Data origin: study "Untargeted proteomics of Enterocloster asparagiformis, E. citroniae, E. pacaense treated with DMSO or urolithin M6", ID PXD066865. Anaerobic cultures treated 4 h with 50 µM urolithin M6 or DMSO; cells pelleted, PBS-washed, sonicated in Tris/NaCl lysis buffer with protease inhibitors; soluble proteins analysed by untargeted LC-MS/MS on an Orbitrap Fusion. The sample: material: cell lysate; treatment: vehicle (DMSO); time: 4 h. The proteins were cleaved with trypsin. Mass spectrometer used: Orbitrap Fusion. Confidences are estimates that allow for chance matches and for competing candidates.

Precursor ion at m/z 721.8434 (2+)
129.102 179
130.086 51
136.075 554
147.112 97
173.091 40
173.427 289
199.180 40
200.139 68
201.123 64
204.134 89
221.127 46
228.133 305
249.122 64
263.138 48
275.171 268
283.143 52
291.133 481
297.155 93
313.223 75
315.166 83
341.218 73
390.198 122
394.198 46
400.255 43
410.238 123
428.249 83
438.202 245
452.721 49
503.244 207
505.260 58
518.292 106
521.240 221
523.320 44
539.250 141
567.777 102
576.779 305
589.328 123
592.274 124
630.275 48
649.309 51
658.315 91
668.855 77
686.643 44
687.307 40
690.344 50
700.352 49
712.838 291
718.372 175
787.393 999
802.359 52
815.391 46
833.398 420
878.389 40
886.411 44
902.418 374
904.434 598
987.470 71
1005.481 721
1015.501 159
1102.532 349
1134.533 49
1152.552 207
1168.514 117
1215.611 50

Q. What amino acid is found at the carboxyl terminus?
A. Lysine, symbol K.

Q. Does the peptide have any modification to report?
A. Yes, it carries formylation on the N-terminus.

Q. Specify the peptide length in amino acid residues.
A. It contains 13 residues.

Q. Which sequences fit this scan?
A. [Formyl]-VYFTADEAKDAGK
P(correct): 90%

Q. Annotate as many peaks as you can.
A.
  129.102 y1-H2O+
  130.086 y1-NH3+
  136.075 immonium Y
  147.112 y1+
  173.091 int(TA)
  200.139 int(AK)
  204.134 y2+
  221.127 int(FT-CO)
  249.122 int(FT)
  263.138 a2+
  275.171 y3+
  291.133 b2+
  315.166 int(AKD)
  390.198 y4+
  438.202 b3+
  452.721 y9++
  503.244 y10++
  518.292 y5+
  521.240 b4-H2O+
  539.250 b4+
  567.777 y11-H2O++
  576.779 y11++
  589.328 y6+
  592.274 b5-H2O+
  649.309 y12-H2O++
  658.315 y12++
  712.838 precursor-H2O++
  718.372 y7+
  815.391 y8-H2O+
  833.398 y8+
  904.434 y9+
  987.470 y10-H2O+
  1005.481 y10+
  1134.533 y11-H2O+
  1152.552 y11+
  1168.514 b10+

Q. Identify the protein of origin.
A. Pyruvate, phosphate dikinase (ppdK, A0A3E2VQK9, Enterocloster citroniae), residues 407 to 419; the same sequence is also encoded elsewhere (other genes: 2).

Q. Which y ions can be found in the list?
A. y1, y2, y3, y4, y5, y6, y7, y8, y9, y10, y11 and y12.